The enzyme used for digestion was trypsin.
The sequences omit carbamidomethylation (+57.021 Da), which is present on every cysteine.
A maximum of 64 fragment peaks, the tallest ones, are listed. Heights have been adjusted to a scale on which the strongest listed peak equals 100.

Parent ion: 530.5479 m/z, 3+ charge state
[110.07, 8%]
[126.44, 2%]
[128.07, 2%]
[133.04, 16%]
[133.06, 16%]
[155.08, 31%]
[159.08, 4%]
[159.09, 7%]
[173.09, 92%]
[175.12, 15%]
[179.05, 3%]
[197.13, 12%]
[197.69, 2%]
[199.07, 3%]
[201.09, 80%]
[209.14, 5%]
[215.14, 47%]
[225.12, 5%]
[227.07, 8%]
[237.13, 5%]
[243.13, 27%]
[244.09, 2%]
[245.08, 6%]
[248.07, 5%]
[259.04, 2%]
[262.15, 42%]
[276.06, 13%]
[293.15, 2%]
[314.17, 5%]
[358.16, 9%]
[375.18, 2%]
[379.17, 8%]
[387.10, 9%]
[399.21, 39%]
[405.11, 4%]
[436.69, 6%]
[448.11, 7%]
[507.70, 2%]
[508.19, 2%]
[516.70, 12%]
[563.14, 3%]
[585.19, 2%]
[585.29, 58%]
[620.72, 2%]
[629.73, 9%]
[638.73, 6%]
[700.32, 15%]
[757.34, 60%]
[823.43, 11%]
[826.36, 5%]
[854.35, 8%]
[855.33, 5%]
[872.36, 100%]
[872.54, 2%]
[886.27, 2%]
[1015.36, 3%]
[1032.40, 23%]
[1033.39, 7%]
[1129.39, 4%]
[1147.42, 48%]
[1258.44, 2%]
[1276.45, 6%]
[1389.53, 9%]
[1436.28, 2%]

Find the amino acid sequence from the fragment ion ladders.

Taking the precursor at m/z 530.5479 with its charge of 3+, we get a neutral mass of 1588.622 Da.

From a start of water plus a proton (19.018), the y ions read from the C-terminal end:
y1 175.12: +156.10 = R
y2 262.15: +87.03 = S
y3 399.21: +137.06 = H
y4 585.29: +186.08 = W
y5 700.32: +115.03 = D
y6 757.34: +57.02 = G
y7 872.36: +115.02 = a gap consistent with D
y8 1032.40: +160.04 = C(+57.02)
y9 1147.42: +115.02 = D
From: last y ion; to: whole peptide (MH+); difference: 442.21 = a stretch that the mass alone does not identify

b ladder (N-terminus first), start = proton (1.007):
b2 201.09: +200.08 = a gap (could be A + E, in either order)
b3 314.17: +113.08 = L/I

Given the precursor mass, the b ion at 314.17 and the y ion at 1147.42 break bonds that are 129.05 apart: E

Putting the steps together: [gap 200.08]LEDC[gap 115.02]GDWHSR. This is not a full sequence. Mass does not tell L from I, so L stands for either.

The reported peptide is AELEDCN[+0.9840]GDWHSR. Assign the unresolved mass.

200.08 = AE (calculated 200.080)
115.02 = N[+0.9840] (calculated 115.027)
Peptide mass: 1588.621 Da (calculated).

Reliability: very high, 99%
Peak identities: y1 175.12, y2 262.15, y3 399.21, y4 585.29, y4(2+) 293.15, y5 700.32, y6 757.34, y6(2+) 379.17, y7 872.36, y7(2+) 436.69, y8 1032.40, y8(2+) 516.70, y9 1147.42, y10(2+) 638.73, b2 201.09, b3 314.17, y7-H2O 854.35, y7-NH3 855.33, y8-H2O(2+) 507.70, y8-NH3(2+) 508.19, y10-H2O 1258.44, y10-H2O(2+) 629.73, a2 173.09, int. EL-CO 215.14, int. EL-H2O 225.12, int. ED-H2O 227.07, int. EL 243.13, int. ED 245.08, int. DC-CO 248.07, int. DC 276.06, int. LED 358.16, int. EDC-H2O 387.10, int. EDC 405.11, int. DCN[+0.9840]G 448.11, imm H 110.07, imm C(cam) 133.04, imm W 159.09